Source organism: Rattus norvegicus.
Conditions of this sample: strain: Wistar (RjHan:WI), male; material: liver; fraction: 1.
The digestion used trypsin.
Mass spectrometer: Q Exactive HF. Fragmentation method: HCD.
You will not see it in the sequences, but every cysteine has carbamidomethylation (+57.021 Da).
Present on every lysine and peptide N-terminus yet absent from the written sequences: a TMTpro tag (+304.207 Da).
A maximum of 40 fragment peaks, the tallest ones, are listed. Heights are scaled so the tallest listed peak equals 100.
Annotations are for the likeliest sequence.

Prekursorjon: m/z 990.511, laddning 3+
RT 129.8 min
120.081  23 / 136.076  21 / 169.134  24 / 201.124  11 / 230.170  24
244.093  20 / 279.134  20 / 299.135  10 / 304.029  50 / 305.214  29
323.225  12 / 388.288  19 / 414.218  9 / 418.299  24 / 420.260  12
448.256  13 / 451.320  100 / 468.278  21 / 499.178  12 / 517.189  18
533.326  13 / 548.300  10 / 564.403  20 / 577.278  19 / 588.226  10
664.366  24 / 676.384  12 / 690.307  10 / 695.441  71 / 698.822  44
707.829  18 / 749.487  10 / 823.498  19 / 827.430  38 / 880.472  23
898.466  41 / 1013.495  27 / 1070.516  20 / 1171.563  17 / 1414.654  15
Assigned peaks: 451.320 = y1, 695.441 = y3, 823.498 = y5, 418.299 = b1, 533.326 = b2, 664.366 = b3, 827.430 = b4, 898.466 = b5, 1013.495 = b6, 1070.516 = b7, 1171.563 = b8, 1414.654 = b10, 244.093 = internal QD, 120.081 = imm. F, 136.076 = imm. Y, 305.214 = tag ion
Candidates, best first:
#1 IDMYADGTQDLMMMIIGAPFK	high
Formula: C120[13C]14H215N25[15N]4O37S4; Calculated mass: 2968.5068 Da; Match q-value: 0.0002; Neutral mass: 2968.511 Da; Residues the ladder does not order: Q9-D10, L11-I16, G17-A18, P19-F20